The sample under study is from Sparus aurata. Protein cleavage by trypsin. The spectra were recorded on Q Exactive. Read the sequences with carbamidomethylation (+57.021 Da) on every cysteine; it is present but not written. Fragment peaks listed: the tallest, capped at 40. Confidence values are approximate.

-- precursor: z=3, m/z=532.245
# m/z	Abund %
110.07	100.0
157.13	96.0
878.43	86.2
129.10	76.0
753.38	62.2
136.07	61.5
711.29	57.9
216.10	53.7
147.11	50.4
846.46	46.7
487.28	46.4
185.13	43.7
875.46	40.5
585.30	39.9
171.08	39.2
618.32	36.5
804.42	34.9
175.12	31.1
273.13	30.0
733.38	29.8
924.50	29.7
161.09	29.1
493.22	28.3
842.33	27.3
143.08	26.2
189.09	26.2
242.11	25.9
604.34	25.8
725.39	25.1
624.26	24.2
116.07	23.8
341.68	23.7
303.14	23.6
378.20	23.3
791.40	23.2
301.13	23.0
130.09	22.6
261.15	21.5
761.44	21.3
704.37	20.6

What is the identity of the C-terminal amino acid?
K, lysine.

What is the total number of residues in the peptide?
The peptide has 15 residues.

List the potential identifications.
LGREEPAMSMDSSGK
Confidence in the match: 0.99
Other contenders: -

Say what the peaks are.
129.10 → y1-H2O
130.09 → y1-NH3
147.11 → y1
341.68 → b6(2+)
378.20 → y4
493.22 → y5
585.30 → b5
624.26 → y6
711.29 → y7
725.39 → a7
753.38 → b7
842.33 → y8